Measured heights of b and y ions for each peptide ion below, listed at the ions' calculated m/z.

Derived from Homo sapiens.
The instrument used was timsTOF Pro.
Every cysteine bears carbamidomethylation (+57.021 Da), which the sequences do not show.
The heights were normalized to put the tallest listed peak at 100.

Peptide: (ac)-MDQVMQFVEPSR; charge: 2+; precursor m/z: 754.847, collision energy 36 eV
359.204 100 y3
417.144 59 b3
488.246 80 y4
516.212 47 b4
587.315 64 y5
734.383 53 y6
775.311 62 b6
862.442 32 y7
922.380 78 b7
993.482 54 y8
1092.551 36 y9

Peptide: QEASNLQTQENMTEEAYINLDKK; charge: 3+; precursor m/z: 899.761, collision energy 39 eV
617.362 74 y5
730.446 54 y6
784.885 74 y13^2+
893.509 100 y7
913.435 80 y15^2+
963.959 75 y16^2+
1027.989 92 y17^2+
1084.531 88 y18^2+
1093.589 69 y9
1185.068 64 y20^2+
1222.631 24 y10
1285.108 60 y22^2+
1323.679 45 y11

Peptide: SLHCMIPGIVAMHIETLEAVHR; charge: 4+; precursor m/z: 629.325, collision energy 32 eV
338.182 68 b3
482.283 78 y4
498.213 51 b4
602.825 100 y10^2+
611.326 71 y5
629.253 80 b5
724.410 46 y6
742.337 83 b6
753.398 80 y13^2+
809.940 64 y14^2+
838.451 81 y15^2+
896.412 75 b8
954.500 77 y8
1067.584 32 y9